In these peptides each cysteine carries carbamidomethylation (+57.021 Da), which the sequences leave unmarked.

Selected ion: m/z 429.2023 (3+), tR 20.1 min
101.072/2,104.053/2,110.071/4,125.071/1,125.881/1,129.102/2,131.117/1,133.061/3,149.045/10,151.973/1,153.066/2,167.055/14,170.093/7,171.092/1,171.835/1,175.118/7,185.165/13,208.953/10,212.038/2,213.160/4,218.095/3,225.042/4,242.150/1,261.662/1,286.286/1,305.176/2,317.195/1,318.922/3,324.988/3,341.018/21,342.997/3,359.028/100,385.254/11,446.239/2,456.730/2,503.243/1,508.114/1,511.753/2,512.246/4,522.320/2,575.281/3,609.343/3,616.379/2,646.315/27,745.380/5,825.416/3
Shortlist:
  NMQSSESHPLR (almost certain, 99%)
Mods: none | Precursor mass error: -2.3 ppm | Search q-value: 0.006
Ions assigned:
101.072  Q immonium
104.053  M immonium
110.071  H immonium
175.118  y1+
218.095  a2+
261.662  y4++
305.176  y5++
385.254  y3+
456.730  y8++
511.753  y9-H2O++
512.246  y9-NH3++
522.320  y4+
609.343  y5+
825.416  y7+

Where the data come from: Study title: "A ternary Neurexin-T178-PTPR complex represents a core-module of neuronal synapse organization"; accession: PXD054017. Species in the dataset: Mus musculus and Rattus norvegicus. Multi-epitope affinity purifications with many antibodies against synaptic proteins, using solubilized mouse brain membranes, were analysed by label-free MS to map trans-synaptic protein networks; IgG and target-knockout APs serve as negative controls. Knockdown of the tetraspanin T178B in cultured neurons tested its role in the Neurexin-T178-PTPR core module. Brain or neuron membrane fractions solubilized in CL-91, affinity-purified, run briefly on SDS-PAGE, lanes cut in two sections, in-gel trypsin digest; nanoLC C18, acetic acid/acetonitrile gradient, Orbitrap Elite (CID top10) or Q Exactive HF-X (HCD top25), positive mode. Enzyme used for proteolysis: trypsin.